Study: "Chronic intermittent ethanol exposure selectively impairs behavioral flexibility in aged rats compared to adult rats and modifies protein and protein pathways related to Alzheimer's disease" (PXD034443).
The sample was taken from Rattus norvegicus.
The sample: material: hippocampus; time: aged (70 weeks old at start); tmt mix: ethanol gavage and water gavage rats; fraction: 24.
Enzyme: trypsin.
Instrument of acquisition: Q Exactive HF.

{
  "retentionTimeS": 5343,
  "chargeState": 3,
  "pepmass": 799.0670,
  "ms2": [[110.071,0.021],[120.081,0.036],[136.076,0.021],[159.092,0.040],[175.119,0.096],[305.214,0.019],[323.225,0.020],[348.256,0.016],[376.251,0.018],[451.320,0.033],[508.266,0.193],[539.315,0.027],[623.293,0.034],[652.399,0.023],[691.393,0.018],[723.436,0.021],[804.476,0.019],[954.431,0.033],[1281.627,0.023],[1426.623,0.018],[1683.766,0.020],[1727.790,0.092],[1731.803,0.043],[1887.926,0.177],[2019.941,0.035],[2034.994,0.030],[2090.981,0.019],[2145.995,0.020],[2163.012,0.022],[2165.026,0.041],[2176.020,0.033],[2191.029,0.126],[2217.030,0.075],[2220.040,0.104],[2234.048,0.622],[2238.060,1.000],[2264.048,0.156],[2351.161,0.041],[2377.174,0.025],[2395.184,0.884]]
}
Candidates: {"(tmtpro)-AYIATQGPLAETTEDFWR plus a sodium ion in place of a proton (+21.982 Da), site not determined": "90%"}
Peaks accounted for:
  2395.184 precursor
  508.266 y3
  1887.926 b15
  175.119 y1
  159.092 W immonium
  120.081 F immonium
  2019.941 y17
  623.293 y4
  954.431 y7
  2034.994 b16
  539.315 b2
  652.399 b3
  723.436 b4
  136.076 Y immonium
  305.214 tag ion
  1426.623 y12-17
  376.251 b1
  348.256 a1